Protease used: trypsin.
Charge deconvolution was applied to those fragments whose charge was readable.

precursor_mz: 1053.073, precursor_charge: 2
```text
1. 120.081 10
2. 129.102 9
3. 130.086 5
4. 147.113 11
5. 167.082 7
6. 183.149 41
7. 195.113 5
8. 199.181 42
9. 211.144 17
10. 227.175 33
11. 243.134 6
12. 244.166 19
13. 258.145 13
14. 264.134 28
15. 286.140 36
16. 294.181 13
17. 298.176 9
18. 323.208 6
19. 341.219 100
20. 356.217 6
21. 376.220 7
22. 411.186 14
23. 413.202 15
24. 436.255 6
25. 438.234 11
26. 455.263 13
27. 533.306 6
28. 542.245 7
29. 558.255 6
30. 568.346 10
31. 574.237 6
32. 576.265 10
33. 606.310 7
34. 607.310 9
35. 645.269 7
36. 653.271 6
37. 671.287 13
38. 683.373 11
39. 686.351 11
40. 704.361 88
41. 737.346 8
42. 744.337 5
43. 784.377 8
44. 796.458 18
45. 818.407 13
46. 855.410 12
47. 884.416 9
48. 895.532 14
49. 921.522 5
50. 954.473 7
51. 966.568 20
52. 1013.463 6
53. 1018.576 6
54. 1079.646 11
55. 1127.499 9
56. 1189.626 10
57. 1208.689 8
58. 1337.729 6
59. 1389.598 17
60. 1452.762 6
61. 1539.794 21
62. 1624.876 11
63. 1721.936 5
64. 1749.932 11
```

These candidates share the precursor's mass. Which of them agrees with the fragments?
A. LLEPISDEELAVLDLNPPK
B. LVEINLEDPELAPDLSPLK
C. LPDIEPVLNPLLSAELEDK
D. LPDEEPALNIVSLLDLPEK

Selected: A, LLEPISDEELAVLDLNPPK. The b and y ion matches total 17 for A, 1 for B, 3 for C and 2 for D.

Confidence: almost certain, 99%
Interpreted peaks: 147.113: y1; 244.166: y2; 341.219: y3; 455.263: y4; 568.346: y5; 683.373: y6; 796.458: y7; 895.532: y8; 966.568: y9; 1079.646: y10; 1208.689: y11; 1337.729: y12; 1452.762: y13; 1539.794: y14; 1749.932: y16; 227.175: b2; 356.217: b3; 129.102: y1-H2O; 130.086: y1-NH3; 323.208: y3-H2O; 438.234: y4-NH3; 199.181: a2; 183.149: internal PI-CO; 195.113: internal PP; 211.144: internal PI; 243.134: internal LE; 298.176: internal PIS; 413.202: internal PISD; 542.245: internal PISDE; 671.287: internal PISDEE